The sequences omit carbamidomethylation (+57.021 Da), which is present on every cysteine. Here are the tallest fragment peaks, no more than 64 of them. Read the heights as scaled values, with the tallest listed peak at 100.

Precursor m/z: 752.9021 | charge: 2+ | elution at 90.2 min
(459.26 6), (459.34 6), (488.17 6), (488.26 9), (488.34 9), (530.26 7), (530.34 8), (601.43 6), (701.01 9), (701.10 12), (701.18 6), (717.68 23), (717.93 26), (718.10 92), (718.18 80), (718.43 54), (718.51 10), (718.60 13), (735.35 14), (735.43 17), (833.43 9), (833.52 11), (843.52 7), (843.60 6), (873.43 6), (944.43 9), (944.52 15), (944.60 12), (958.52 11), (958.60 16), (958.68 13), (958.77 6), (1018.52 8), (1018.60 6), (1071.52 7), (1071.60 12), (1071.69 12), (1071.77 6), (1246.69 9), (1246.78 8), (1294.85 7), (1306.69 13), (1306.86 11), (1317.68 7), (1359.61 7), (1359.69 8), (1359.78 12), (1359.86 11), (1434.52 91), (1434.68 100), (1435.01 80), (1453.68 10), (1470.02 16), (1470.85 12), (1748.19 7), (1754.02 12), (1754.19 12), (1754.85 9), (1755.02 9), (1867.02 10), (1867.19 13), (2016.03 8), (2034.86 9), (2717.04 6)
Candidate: VVTNFADEVAAQLK
Match confidence: probable
Elemental formula: C67H109N17O22; Calculated monoisotopic mass: 1503.7933 Da; Mass error: -2.4 ppm; Share of listed intensity explained: 7%; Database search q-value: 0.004; From protein: Elongation factor Ts (tsf, P61335); Residues the ladder does not order: T3-F5, D7-V9, A11-K14
Interpreted peaks: 459.34 [y4], 530.34 [y5], 873.43 [y8], 944.52 [y9], 1306.69 [y12], 958.60 [b9-NH3], 1018.52 [a10]

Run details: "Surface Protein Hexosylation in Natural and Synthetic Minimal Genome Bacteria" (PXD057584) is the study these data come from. The study's record names Mycoplasmoides genitalium G37 and Mycoplasma mycoides subsp. capri str. GM12. Sample details: strain: JCVI-Syn3A; material: membrane-enriched cell fraction; genotype: synthetic minimal genome; medium: SP4 medium with 3 mg/mL maltose; time: stationary phase; extract: trypsin/Lys-C digest, C18 cleanup. Protein cleavage by trypsin. Data acquired on LTQ Orbitrap Velos Pro. Low-resolution MS/MS; allow 0.5 m/z on fragment masses.